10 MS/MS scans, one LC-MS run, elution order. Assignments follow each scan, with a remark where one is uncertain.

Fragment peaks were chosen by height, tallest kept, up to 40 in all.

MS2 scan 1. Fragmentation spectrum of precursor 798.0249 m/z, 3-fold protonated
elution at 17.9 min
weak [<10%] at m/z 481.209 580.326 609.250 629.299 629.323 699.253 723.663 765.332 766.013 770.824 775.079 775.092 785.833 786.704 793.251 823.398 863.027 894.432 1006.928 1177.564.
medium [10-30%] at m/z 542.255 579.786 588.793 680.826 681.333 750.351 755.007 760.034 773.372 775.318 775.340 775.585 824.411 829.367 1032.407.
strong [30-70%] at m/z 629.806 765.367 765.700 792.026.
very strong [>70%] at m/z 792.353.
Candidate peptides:
1. EPRPNSS(ph)PSPSPGQASETPHPR (confidence 0.65)
2. EPRPNSSPS(ph)PSPGQASETPHPR (confidence 0.20)
3. EPRPNS(ph)SPSPSPGQASETPHPR (confidence 0.05)
Species: Homo sapiens
Explained peaks (best match): 823.398 y7, 894.432 y8, 588.793 y11++, 680.826 y13++, 755.007 y21+++, 681.333 b6, 1032.407 b9, 579.786 y11-H2O++, 750.351 b7-H3PO4, 765.367 parent-H3PO4+++, 792.026 parent-H2O+++, 792.353 parent-NH3+++, 765.700 parent-H3PO4+++ isotope

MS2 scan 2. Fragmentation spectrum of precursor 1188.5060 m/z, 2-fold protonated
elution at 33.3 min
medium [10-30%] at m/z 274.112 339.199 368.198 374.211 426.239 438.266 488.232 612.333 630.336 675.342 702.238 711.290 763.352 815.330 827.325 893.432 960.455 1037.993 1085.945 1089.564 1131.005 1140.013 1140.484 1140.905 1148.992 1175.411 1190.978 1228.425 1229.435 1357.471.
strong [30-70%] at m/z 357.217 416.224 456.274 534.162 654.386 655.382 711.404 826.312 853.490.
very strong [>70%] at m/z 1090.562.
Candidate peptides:
1. AVSVVSSVDSAQASDM(ox)GGES(ph)PGSR (confidence 0.90)
Elemental formula: C90H151N28O43PS
Calculated mass: 2374.9948 Da
Backbone bonds with an ion: 6 of 23
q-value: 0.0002
Species: Homo sapiens
Termini: one end was not made by the enzyme
Explained peaks: 416.224 y4, 826.312 y8, 1175.411 y11, 357.217 b4, 456.274 b5, 630.336 b7, 1228.425 y12-H2O, 1229.435 y12-NH3, 1357.471 y13-NH3, 339.199 b4-H2O, 438.266 b5-H2O, 612.333 b7-H2O, 711.404 b8-H2O

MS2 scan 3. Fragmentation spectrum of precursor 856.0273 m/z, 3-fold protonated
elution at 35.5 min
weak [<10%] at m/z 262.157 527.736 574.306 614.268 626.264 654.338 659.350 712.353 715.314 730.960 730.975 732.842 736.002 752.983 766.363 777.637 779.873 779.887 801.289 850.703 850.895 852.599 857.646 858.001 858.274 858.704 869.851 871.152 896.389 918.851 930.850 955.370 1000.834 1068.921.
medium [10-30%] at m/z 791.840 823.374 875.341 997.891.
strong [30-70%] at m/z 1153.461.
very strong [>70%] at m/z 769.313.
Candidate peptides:
1. FLPDVSASS(ph)PEEPHSDSEGAGSGAR (confidence 0.85)
2. another sequence or form (confidence 0.15)
Elemental formula: C103H157N30O45P
Calculated mass: 2565.0657 Da
Backbone bonds with an ion: 7 of 24
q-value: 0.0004
Species: Homo sapiens
Explained peaks: 614.268 y13++, 791.840 y16++, 875.341 y17++, 918.851 y18++, 997.891 y20++, 1153.461 y23++, 769.313 y23+++, 659.350 b6, 823.374 parent-H3PO4+++

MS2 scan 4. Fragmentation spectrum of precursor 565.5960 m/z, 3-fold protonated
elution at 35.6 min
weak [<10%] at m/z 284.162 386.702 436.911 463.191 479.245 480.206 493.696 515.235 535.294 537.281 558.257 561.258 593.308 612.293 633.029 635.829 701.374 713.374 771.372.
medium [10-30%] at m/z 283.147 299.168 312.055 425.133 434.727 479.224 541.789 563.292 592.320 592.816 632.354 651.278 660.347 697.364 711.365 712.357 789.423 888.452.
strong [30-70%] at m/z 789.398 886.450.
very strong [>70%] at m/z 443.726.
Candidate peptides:
1. S(ph)SGLSTPVPPSAGHLAH (confidence 0.55)
2. SS(ph)GLSTPVPPSAGHLAH (confidence 0.30)
3. another sequence or form (confidence 0.15)
Species: Homo sapiens
Explained peaks (best match): 789.398 y8, 886.450 y9, 443.726 y9++, 541.789 y11++, 635.829 y13++, 312.055 b3, 434.727 y9-H2O++, 612.293 b7-H3PO4, 711.365 b8-H3PO4, 563.292 internal-PSAGHL

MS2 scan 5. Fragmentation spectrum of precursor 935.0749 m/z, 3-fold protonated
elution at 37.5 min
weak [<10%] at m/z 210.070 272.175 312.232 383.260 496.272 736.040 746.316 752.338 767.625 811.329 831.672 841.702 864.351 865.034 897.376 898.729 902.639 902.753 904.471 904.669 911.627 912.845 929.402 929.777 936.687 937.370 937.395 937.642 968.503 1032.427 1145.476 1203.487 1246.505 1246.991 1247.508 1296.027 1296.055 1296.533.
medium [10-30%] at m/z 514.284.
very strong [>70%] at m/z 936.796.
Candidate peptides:
1. IVVSDPEDITDC(cam)PRTPDT(ph)PNNDPR (confidence 0.40)
2. IVVSDPEDITDC(cam)PRT(ph)PDTPNNDPR (confidence 0.30)
3. IVVSDPEDIT(ph)DC(cam)PRTPDTPNNDPR (confidence 0.05)
4. another sequence or form (confidence 0.25)
Explained peaks (best match): 272.175 y2, 1032.427 y17++, 1145.476 y19++, 1246.505 y21++, 1296.027 y22++, 312.232 b3, 514.284 b5, 968.503 b9, 496.272 b5-H2O, 929.402 parent-NH3+++, 1296.533 y22++ isotope

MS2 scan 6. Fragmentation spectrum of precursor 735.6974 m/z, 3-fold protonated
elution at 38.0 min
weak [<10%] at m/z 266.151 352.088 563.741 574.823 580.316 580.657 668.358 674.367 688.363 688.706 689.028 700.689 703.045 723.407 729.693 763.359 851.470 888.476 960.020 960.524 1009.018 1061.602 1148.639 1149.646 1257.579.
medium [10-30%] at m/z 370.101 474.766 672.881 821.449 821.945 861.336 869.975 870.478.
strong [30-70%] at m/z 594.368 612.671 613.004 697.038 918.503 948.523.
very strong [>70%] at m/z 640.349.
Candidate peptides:
1. YQVLLSLMLSS(ph)QTKDQVTA (confidence 0.30)
2. YQVLLSLMLSSQT(ph)KDQVTA (confidence 0.15)
3. YQVLLSLMLSSQTKDQVT(ph)A (confidence 0.15)
4. another sequence or form (confidence 0.40)
Explained peaks (best match): 1257.579 y11, 948.523 b8, 1061.602 b9, 1148.639 b10, 563.741 y10-H2O++, 703.045 parent-H3PO4+++, 729.693 parent-H2O+++, 1149.646 b10 isotope

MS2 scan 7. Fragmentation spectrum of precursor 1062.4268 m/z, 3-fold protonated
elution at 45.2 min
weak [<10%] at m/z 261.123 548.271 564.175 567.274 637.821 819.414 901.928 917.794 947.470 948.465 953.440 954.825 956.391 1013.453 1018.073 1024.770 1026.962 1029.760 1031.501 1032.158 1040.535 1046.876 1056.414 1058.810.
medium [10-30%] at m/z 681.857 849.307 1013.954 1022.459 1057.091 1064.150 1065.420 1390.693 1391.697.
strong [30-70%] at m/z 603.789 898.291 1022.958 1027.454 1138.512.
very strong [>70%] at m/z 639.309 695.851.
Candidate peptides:
1. M(ox)LPHAPGVQMQAIPEDAVHEDS(ph)GDEDGED (confidence 0.90)
Elemental formula: C127H194N35O55PS2
Calculated mass: 3184.2639 Da
Backbone bonds with an ion: 8 of 28
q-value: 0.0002
Species: Homo sapiens
Termini: one end was not made by the enzyme
Explained peaks: 564.175 y5, 898.291 y16++, 954.825 y17++, 261.123 b2, 819.414 b8, 947.470 b9, 603.789 b11++, 639.309 b12++, 1390.693 b13, 695.851 b13++, 901.928 b17++, 849.307 y16-H3PO4++, 1029.760 parent-H3PO4+++, 1056.414 parent-H2O+++, 1391.697 b13 isotope

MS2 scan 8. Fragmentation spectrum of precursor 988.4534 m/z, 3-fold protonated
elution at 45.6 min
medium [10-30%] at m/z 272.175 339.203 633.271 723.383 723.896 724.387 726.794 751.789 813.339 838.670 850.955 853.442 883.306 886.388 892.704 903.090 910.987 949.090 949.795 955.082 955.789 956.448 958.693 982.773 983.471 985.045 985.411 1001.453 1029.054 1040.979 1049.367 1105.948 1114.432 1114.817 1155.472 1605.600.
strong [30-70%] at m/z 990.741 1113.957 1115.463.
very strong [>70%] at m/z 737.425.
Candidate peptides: unassigned

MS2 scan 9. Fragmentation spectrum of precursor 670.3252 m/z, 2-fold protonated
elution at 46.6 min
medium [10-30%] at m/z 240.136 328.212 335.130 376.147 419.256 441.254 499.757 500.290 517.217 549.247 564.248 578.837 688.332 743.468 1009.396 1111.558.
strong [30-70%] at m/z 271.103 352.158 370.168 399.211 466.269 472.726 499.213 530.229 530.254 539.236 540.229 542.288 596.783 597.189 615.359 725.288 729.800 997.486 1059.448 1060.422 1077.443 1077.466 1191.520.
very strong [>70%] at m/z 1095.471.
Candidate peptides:
1. SNS(ph)VEKPVSSIL (confidence 0.50)
2. S(ph)NSVEKPVSSIL (confidence 0.50)
Species: Homo sapiens
Explained peaks (best match): 419.256 y4, 615.359 y6, 743.468 y7, 597.189 b5, 725.288 b6, 1095.471 b10, 271.103 b3-H3PO4, 370.168 b4-H3PO4, 499.213 b5-H3PO4, 997.486 b10-H3PO4, 1077.466 b10-H2O, 539.236 b10-H2O++, 1191.520 b11-NH3

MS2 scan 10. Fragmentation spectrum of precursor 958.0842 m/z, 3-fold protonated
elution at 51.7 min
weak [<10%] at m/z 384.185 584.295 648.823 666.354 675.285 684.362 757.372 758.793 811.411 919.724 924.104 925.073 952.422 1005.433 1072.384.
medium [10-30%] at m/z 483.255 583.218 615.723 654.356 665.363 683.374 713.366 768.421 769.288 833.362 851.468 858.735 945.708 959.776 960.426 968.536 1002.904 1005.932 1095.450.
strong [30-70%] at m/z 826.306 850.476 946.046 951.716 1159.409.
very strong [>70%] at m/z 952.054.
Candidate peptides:
1. SIPTNAVSVVSSVDSAQASDMGGES(ph)PGSR (confidence 0.80)
2. SIPTNAVSVVSSVDSAQASDMGGESPGS(ph)R (confidence 0.10)
Species: Homo sapiens
Explained peaks (best match): 583.218 y5, 769.288 y7, 826.306 y8, 1072.384 y10, 1159.409 y11, 615.723 y12++, 758.793 y15++, 1095.450 y22++, 584.295 b6, 683.374 b7, 968.536 b10, 665.363 b7-H2O, 666.354 b7-NH3, 851.468 b9-H2O, 952.422 parent-NH3+++, 384.185 internal-PTNA, 483.255 internal-PTNAV

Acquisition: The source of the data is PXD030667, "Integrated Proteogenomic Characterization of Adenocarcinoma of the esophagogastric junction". organism=Homo sapiens. Proteins were cut into peptides with trypsin. For these measurements the instrument was autoflex.